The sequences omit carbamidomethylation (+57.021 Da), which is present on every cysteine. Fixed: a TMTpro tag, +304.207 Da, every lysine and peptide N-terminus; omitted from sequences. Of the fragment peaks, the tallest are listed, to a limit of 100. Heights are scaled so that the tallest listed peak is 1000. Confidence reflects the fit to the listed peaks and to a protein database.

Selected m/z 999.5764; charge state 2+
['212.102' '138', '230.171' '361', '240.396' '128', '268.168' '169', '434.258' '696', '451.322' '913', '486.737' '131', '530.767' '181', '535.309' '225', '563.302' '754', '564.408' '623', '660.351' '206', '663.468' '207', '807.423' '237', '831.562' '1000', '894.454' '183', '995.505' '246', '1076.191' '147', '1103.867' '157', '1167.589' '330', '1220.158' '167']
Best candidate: EEPFSTTAPAVIK
Certainty: almost certain
Also possible: none
Chemical formula: C79[13C]14H150N16[15N]4O27
Precursor mass error: +2.6 ppm
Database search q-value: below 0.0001
Protein match: Protein bassoon (Bsn, O88737)
Protein's organism: Mus musculus
Precursor neutral mass: 1997.138 Da
Residues whose order the peaks leave open: T7-A8, P9-A10
Peak annotations: 831.56 y5, 451.32 y1, 563.30 b2, 434.26 b1, 564.41 y2, 1167.59 b8, 995.51 b6, 807.42 b4, 535.31 a2, 663.47 y3, 660.35 b3, 894.45 b5, 268.17 internal-PAV

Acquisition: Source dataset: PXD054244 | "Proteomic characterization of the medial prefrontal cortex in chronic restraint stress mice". The analysed material came from Mus musculus. Sample details: material: medial prefrontal cortex. enzyme=trypsin. Which instrument? Orbitrap Fusion Lumos.